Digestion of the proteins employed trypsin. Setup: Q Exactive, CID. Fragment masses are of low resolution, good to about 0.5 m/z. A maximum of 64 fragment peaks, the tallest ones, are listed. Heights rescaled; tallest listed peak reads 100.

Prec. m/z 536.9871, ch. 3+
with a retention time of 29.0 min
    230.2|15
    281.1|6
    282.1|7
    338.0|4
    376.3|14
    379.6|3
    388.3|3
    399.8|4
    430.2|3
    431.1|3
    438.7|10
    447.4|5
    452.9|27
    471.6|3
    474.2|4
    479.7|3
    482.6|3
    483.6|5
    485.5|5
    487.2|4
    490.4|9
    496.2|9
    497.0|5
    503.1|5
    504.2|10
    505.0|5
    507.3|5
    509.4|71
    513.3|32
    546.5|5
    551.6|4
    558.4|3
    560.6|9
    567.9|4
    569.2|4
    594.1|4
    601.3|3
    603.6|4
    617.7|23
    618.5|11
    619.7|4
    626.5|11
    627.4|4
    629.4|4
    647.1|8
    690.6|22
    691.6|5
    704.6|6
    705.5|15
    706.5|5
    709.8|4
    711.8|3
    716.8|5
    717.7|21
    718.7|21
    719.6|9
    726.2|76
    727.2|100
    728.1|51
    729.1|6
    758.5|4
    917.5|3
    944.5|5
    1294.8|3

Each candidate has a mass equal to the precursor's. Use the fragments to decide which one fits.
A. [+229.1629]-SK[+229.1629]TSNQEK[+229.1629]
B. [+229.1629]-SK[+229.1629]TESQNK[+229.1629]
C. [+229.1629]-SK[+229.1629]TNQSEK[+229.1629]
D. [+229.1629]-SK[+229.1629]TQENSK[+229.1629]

Answer B: [+229.1629]-SK[+229.1629]TESQNK[+229.1629]. Totals of matched b and y ions: 6 for A, 11 for B, 7 for C and 6 for D.

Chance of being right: 0.99
Ions assigned: [(338.0, "b2(2+)"), (376.3, "y1"), (388.3, "b3(2+)"), (452.9, "b4(2+)"), (490.4, "y2"), (496.2, "b5(2+)"), (560.6, "b6(2+)"), (617.7, "b7(2+)"), (647.1, "y7(2+)"), (705.5, "y4"), (706.5, "y4 13C"), (758.5, "b3-NH3")]